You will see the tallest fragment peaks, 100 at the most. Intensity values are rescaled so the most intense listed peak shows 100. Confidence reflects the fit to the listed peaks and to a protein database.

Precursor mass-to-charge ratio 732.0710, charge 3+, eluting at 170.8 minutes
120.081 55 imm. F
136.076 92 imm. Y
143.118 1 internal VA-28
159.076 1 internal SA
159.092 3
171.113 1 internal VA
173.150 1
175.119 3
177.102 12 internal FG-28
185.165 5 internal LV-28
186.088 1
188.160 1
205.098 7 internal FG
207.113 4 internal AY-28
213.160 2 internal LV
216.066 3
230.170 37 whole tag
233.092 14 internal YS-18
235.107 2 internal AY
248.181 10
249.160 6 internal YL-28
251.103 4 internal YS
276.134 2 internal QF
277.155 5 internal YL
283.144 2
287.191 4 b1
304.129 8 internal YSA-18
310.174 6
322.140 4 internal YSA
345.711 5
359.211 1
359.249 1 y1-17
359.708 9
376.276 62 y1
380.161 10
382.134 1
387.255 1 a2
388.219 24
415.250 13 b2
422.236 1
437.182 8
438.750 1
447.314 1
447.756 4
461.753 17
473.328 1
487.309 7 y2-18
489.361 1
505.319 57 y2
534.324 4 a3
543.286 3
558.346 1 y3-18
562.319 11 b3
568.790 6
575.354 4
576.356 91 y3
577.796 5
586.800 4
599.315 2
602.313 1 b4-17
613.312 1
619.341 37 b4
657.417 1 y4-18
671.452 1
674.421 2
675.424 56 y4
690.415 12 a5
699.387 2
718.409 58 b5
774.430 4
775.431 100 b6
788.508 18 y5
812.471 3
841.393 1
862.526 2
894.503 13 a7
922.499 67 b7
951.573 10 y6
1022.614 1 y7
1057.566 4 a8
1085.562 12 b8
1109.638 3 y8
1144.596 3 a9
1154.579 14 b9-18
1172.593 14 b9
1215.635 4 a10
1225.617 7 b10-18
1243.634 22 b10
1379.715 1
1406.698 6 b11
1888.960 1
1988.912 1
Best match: [TMT6plex]-GQFGVGFYSAYLVAEK[TMT6plex] [0.99]
Mods: a TMT 6/10/11-plex tag on the N-terminus and a TMT 6/10/11-plex tag on K16
Formula: C99[13C]8H158N20[15N]2O27
Theoretical neutral mass: 2193.1876 Da
Matched intensity: 86%
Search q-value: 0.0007
Neutral mass: 2193.191 Da

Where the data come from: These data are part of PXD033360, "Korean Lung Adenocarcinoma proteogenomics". Organism: Homo sapiens. Conditions of this sample: material: lung tissue; clinical group: never-smoker lung adenocarcinoma without EGFR or ALK alteration; extract: tryptic peptides, high-pH reversed-phase fraction, global proteome; fraction: 18. The proteins had been digested by trypsin. For these measurements the instrument was Q Exactive and fragmentation was done by HCD.